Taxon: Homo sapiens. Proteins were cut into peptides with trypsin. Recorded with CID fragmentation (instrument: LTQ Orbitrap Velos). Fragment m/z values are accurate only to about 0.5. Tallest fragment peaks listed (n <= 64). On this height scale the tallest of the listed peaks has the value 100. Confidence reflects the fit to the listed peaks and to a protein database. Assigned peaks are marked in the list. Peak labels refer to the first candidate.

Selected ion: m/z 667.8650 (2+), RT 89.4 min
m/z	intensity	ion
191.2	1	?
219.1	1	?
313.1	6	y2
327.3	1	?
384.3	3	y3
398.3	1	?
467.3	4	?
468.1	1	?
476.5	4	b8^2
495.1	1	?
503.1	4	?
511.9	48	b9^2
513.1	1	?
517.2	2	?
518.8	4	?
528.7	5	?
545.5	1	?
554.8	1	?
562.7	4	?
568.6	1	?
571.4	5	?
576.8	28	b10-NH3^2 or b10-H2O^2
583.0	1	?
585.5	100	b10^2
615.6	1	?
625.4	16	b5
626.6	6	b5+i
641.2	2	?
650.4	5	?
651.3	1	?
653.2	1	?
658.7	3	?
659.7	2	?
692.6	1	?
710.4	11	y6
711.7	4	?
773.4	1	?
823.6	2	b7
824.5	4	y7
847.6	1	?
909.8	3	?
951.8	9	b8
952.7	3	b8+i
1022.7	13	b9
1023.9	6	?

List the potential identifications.
RLQLNPTQAFF - confident, 99%

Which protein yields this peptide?
Microtubule-associated protein 1 light chain 3 alpha (MAP1LC3A, Q9H492), residues 70 to 80.

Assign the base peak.
m/z 585.5, ion b10^2, the first 10 residues (RLQLNPTQAF), charge 2+.

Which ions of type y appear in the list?
y2, y3, y6 and y7.

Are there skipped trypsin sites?
1, after R1.